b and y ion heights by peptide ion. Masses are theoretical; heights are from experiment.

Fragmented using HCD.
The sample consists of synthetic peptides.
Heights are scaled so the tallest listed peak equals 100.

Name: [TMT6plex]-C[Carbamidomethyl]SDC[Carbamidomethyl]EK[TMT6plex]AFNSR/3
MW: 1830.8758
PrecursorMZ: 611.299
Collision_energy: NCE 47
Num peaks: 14
175.119 100 y1
262.151 31 y2
376.194 11 y3
390.201 39 b1
476.282 12 y6²⁺
477.233 11 b2
523.262 21 y4
592.260 78 b3
594.299 27 y5
619.799 43 b6²⁺
620.819 15 y8²⁺
752.290 21 b4
829.389 9 b10²⁺
881.333 19 b5

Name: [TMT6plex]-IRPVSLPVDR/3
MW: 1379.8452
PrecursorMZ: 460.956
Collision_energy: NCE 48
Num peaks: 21
175.119 100 y1
243.637 4 y4²⁺
250.181 7 b2²⁺
290.146 9 y2
298.708 3 b3²⁺
343.254 22 b1
348.242 4 b4²⁺
389.214 10 y3
391.758 17 b5²⁺
448.300 7 b6²⁺
486.267 28 y4
496.826 1 b7²⁺
499.355 3 b2
596.408 1 b3
599.351 3 y5
686.383 8 y6
695.477 2 b4
782.509 3 b5
785.452 2 y7
882.504 4 y8
895.593 1 b6

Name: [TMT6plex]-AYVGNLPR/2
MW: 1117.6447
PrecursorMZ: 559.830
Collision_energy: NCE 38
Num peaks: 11
175.119 27 y1
272.172 25 y2
301.207 29 b1
464.271 29 b2
556.320 15 y5
563.339 21 b3
620.361 23 b4
655.389 12 y6
734.403 100 b5
818.452 33 y7
847.488 40 b6

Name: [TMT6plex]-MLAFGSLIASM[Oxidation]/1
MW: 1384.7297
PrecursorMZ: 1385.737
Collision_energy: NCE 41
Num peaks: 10
166.053 4 y1
253.085 3 y2
361.211 100 b1
474.295 94 b2
545.332 89 b3
692.400 32 b4
749.422 49 b5
836.454 54 b6
949.538 14 b7
1062.622 3 b8

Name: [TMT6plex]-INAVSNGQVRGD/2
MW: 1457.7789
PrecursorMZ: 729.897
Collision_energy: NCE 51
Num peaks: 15
134.045 5 y1
343.254 39 b1
347.167 13 y3
446.236 10 y4
457.297 87 b2
528.334 100 b3
574.294 2 y5
627.403 35 b4
631.316 6 y6
714.435 14 b5
745.359 3 y7
828.478 7 b6
832.391 6 y8
885.499 6 b7
1116.539 4 y11

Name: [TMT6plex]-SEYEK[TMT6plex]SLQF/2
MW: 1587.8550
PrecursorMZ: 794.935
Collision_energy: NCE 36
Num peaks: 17
166.086 1 y1
294.145 4 y2
317.202 22 b1
446.245 45 b2
548.308 28 b5²⁺
591.824 69 b6²⁺
609.308 21 b3
648.366 71 b7²⁺
712.395 100 b8²⁺
738.351 48 b4
851.519 29 y5
980.561 13 y6
1095.609 6 b5
1143.625 20 y7
1182.641 8 b6
1272.667 10 y8
1295.725 4 b7

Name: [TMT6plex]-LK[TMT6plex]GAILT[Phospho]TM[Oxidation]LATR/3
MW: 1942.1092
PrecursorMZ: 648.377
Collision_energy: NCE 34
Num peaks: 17
175.119 47 y1
276.167 10 y2
343.254 19 b1
347.204 17 y3
350.760 28 b2²⁺
379.270 15 b3²⁺
414.789 85 b4²⁺
460.288 19 y4
471.331 100 b5²⁺
527.873 99 b6²⁺
607.323 10 y5
708.371 37 y6
742.422 4 b9²⁺
798.964 4 b10²⁺
828.571 4 b4
834.482 4 b11²⁺
941.655 4 b5

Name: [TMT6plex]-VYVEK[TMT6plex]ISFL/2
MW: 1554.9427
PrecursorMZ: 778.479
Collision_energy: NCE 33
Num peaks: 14
279.170 16 y2
329.239 64 b1
492.302 27 b2
532.831 16 y7²⁺
539.339 47 b5²⁺
591.370 18 b3
595.881 73 b6²⁺
639.397 100 b7²⁺
712.931 63 b8²⁺
720.413 18 b4
836.544 17 y5
965.587 19 y6
1064.655 18 y7
1227.719 47 y8

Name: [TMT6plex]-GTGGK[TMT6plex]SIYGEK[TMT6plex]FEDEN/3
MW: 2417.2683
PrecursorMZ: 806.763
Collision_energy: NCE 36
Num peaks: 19
133.061 9 y1
287.192 39 b1
388.239 30 b2
430.274 27 b5²⁺
445.261 18 b3
473.790 88 b6²⁺
502.282 12 b4
530.332 100 b7²⁺
611.863 58 b8²⁺
640.374 18 b9²⁺
704.895 48 b10²⁺
859.540 11 b5
946.572 12 b6
1010.499 23 y6
1059.656 8 b7
1066.549 26 y15²⁺
1196.563 15 y8
1222.720 9 b8
1359.627 11 y9

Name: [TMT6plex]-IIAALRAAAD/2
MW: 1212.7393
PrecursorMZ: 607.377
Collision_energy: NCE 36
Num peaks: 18
134.045 5 y1
205.082 24 y2
276.119 4 y3
343.254 100 b1
347.156 3 y4
434.303 60 b6²⁺
456.338 45 b2
469.821 14 b7²⁺
503.257 8 y5
505.340 39 b8²⁺
527.375 66 b3
540.858 88 b9²⁺
598.413 77 b4
616.341 8 y6
687.378 16 y7
711.497 25 b5
758.416 46 y8
871.500 94 y9

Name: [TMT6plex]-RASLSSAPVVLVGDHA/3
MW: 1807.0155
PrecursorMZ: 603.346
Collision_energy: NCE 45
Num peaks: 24
193.639 5 b1²⁺
227.114 80 y2
272.674 10 b3²⁺
329.216 1 b4²⁺
342.141 13 y3
372.732 20 b5²⁺
386.271 11 b1
399.162 28 y4
416.248 48 b6²⁺
451.766 100 b7²⁺
498.231 19 y5
500.293 76 b8²⁺
544.340 6 b3
549.827 70 b9²⁺
599.361 14 b10²⁺
611.315 11 y6
657.424 6 b4
710.383 9 y7
744.457 9 b5
831.489 27 b6
902.526 54 b7
999.578 2 b8
1098.647 15 b9
1197.715 5 b10

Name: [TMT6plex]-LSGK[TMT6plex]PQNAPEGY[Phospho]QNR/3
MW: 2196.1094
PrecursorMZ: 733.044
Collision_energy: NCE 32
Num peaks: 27
175.119 22 y1
289.162 5 y2
343.254 19 b1
417.220 2 y3
422.786 47 b4²⁺
430.286 6 b2
471.313 2 b5²⁺
472.187 7 y7²⁺
487.308 3 b3
535.342 24 b6²⁺
592.364 49 b7²⁺
627.882 100 b8²⁺
676.409 2 b9²⁺
677.283 7 y11²⁺
717.272 21 y5
740.930 36 b10²⁺
769.441 6 b11²⁺
844.566 7 b4
846.314 2 y6
890.955 5 b12²⁺
927.938 15 y14²⁺
943.367 38 y7
954.985 5 b13²⁺
1012.006 21 b14²⁺
1014.404 9 y8
1128.447 6 y9
1353.558 10 y11